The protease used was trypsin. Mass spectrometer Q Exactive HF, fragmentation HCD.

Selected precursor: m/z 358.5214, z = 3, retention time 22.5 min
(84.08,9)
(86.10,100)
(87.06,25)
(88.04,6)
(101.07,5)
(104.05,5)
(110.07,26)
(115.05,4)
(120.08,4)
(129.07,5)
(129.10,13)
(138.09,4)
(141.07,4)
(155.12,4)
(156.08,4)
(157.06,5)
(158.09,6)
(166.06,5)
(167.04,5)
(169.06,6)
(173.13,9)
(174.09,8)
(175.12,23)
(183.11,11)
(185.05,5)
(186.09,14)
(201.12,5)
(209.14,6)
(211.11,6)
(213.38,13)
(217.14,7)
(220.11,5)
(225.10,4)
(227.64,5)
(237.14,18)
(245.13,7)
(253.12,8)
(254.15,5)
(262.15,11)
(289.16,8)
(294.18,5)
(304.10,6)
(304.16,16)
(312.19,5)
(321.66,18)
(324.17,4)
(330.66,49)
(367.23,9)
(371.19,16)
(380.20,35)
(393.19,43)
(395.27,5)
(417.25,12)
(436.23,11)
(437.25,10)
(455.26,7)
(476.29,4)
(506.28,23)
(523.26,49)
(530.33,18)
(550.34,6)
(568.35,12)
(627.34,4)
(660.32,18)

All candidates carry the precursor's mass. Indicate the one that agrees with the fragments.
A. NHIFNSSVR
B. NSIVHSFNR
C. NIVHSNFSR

Answer: B
Ion types: b and y; matched: 1 for A, 7 for B and 3 for C.

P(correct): 99%
Fragment annotation:
  175.12 y1
  289.16 y2
  436.23 y3
  523.26 y4
  660.32 y5
  330.66 y5++
  380.20 y6++
  158.09 y1-NH3
  321.66 y5-H2O++
  371.19 y6-H2O++
  185.05 b2-NH3
  87.06 a1
  174.09 a2
  173.13 SI-CO internal
  183.11 SI-H2O internal
  201.12 SI internal
  209.14 VH-CO internal
  225.10 HS internal
  237.14 VH internal
  437.25 SIVH internal
  86.10 imm L/I
  110.07 imm H
  120.08 imm F